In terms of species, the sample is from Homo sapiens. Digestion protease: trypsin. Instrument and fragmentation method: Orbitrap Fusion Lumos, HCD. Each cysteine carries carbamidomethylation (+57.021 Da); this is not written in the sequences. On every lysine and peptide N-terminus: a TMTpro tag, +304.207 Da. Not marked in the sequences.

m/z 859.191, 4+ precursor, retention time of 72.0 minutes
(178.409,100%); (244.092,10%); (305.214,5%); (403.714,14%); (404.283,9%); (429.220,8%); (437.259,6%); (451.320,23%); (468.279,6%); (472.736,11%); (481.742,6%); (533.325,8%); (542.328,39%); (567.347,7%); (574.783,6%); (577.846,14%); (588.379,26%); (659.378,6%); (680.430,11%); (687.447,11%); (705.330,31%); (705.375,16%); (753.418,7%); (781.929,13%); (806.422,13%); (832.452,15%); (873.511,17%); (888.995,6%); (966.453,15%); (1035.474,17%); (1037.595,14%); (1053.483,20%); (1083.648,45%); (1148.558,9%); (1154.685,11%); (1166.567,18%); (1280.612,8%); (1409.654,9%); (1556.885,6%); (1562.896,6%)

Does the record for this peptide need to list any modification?
None.

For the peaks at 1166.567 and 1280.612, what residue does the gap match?
A difference of 114.045 is observed; it matches asparagine (N), residue mass 114.043.

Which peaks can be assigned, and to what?
y1 +K = 451.320; y2 +H = 588.379; y3 +V = 687.447; y5 +GE = 873.511; y5²⁺ = 437.259; y7 +PI = 1083.648; y7²⁺ = 542.328; y8 +A = 1154.685; y8²⁺ = 577.846; y9²⁺ +Y = 659.378; y11²⁺ +ST = 753.418; y12²⁺ +G = 781.929; y13²⁺ +T = 832.452; y14²⁺ +I = 888.995; b1 +V = 404.283; b2 +E = 533.325; b4 +GD = 705.375; b5 +T = 806.422; b6 +C = 966.453; b7 +S = 1053.483; b8 +L = 1166.567; b9 +N = 1280.612; b10 +E = 1409.654; b7-H2O = 1035.474; b8-H2O = 1148.558; int(NE) = 244.092; whole tag = 305.214

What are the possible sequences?
VEGDTCSLNEFTITGSTYAPIGEVHK
Match probability: 0.99

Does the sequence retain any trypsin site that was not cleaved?
None.

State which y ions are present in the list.
y1, y2, y3, y5, y7, y8, y9, y11, y12, y13 and y14.

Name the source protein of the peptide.
Sarcoplasmic/endoplasmic reticulum calcium ATPase 2 (ATP2A2, P16615), residues 372 to 397.

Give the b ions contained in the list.
b1, b2, b4, b5, b6, b7, b8, b9 and b10.